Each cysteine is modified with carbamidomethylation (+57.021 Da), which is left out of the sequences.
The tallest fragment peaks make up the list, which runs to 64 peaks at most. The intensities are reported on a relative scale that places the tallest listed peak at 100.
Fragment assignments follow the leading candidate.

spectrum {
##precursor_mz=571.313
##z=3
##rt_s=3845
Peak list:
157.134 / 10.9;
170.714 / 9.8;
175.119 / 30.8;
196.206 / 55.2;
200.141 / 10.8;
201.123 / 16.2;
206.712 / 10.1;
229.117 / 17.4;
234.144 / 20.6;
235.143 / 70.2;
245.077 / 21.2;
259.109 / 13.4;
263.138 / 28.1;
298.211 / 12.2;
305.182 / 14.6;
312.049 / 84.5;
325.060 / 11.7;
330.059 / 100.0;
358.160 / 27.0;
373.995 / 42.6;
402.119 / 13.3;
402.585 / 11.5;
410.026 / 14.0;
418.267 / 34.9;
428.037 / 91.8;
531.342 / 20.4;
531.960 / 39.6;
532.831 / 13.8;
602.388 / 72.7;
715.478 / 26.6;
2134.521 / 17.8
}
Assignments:
ion	m/z
y2 +SK	234.14
y3 +A	305.18
y4 +L	418.27
y6 +AI	602.39
y7 +L	715.48
y4-NH3(2+)	201.12
LLA internal	298.21
DEL internal	358.16
Match: AAQGQSPDELLAILASK (high, 90%)
Molecular formula: C74H126N20O26
Calculated monoisotopic mass: 1710.9152 Da
Explained intensity: 23%
Backbone bonds with an ion: 5 of 16

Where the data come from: Protein cleavage by trypsin.